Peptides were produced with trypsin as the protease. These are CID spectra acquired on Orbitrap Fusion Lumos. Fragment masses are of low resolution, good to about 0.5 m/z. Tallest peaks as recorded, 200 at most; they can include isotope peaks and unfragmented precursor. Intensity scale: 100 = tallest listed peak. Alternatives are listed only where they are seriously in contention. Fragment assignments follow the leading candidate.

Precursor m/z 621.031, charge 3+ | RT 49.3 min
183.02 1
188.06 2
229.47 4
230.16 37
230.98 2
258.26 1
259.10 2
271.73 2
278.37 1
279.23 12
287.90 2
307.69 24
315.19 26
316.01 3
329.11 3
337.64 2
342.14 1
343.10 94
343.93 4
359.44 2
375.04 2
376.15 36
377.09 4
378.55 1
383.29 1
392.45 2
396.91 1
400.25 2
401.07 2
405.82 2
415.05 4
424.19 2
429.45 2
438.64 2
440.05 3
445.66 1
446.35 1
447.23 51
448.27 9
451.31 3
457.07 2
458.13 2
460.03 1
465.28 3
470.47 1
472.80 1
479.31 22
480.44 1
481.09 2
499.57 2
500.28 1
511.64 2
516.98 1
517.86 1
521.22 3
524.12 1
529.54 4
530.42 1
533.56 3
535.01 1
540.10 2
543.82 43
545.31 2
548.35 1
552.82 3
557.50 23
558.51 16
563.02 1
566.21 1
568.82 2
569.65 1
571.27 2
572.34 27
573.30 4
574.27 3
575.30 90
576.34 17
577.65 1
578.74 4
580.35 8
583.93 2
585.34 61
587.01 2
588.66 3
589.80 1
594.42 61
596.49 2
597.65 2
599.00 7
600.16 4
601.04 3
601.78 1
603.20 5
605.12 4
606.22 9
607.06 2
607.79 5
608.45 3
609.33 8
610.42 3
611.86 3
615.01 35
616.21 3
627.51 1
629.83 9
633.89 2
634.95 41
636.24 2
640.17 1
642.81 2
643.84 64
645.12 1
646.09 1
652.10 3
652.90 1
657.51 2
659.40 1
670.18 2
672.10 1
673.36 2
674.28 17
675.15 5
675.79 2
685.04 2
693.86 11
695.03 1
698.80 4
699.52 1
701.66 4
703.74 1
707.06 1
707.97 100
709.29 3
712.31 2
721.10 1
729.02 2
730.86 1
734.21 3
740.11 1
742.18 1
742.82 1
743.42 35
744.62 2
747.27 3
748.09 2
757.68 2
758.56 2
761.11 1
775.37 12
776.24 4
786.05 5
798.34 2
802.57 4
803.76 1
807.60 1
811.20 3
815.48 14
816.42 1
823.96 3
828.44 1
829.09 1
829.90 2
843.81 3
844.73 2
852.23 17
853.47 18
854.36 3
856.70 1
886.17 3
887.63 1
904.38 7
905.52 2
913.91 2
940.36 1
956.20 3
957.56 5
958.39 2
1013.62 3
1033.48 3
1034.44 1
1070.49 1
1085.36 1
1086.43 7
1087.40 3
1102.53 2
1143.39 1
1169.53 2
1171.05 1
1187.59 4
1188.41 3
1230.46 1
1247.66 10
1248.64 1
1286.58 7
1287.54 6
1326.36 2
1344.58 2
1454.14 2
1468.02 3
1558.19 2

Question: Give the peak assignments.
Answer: y1 +K[TMT6plex] at 376.15; y2 +A at 447.23; y3 +Q at 575.30; y4 +V at 674.28; y5 +T at 775.37; y6 +E at 904.38; y7 +E at 1033.48; y9 +TL at 1247.66; b3^2 +[TMT6plex]-RLD at 307.69; b6 +TLE at 957.56; b6^2 at 479.31; b7 +E at 1086.43; b7^2 at 543.82; b8 +T at 1187.59; b8^2 at 594.42; b9 +V at 1286.58; b9^2 at 643.84; b10^2 +Q at 707.97; b11^2 +A at 743.42; b8-H2O^2 at 585.34; b9-H2O^2 at 634.95; prec-H2O^3 at 615.01; y1 iso1 at 377.09; y2 iso1 at 448.27; y3 iso1 at 576.34; y4 iso1 at 675.15; y5 iso1 at 776.24; y6 iso1 at 905.52; b6 iso1 at 958.39; y7 iso1 at 1034.44; b7 iso1 at 1087.40; b8 iso1 at 1188.41; y9 iso1 at 1248.64; b9 iso1 at 1287.54

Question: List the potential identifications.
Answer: [TMT6plex]-RLDTLEETVQAK[TMT6plex]
Confidence: 99%